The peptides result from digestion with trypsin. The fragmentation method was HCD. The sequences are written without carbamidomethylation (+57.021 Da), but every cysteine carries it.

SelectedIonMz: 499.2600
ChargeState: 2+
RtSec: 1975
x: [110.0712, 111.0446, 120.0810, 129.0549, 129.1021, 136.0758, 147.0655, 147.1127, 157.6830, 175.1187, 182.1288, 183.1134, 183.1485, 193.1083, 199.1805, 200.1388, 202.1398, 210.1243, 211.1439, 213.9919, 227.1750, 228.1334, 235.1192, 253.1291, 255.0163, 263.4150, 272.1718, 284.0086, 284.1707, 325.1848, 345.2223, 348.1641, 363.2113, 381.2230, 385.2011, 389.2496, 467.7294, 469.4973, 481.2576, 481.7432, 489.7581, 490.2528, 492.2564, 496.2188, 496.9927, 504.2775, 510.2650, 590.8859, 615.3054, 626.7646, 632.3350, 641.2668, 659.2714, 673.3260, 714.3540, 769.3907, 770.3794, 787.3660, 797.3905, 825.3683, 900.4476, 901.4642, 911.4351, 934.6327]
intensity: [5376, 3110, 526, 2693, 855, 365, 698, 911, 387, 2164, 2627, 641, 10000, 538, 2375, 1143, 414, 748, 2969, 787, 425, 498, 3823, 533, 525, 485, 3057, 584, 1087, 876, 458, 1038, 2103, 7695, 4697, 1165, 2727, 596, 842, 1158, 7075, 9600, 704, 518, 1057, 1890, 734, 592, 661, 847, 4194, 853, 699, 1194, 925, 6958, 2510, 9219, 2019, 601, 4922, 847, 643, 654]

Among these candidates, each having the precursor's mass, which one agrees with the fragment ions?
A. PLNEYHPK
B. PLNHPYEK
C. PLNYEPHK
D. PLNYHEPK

Option C, PLNYEPHK. Totals of matched b and y ions: 7 for A, 6 for B, 10 for C and 7 for D.

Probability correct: 0.90
Ion assignments:
110.0712	imm H
129.1021	y1-H2O
136.0758	imm Y
147.1127	y1
183.1485	a2
200.1388	int(LN-CO)
211.1439	b2
228.1334	int(LN)
235.1192	int(PH)
284.1707	y2
325.1848	b3
363.2113	y3-H2O
381.2230	y3
490.2528	p-H2O++
492.2564	y4-H2O
510.2650	y4
673.3260	y5
714.3540	b6
787.3660	y6
900.4476	y7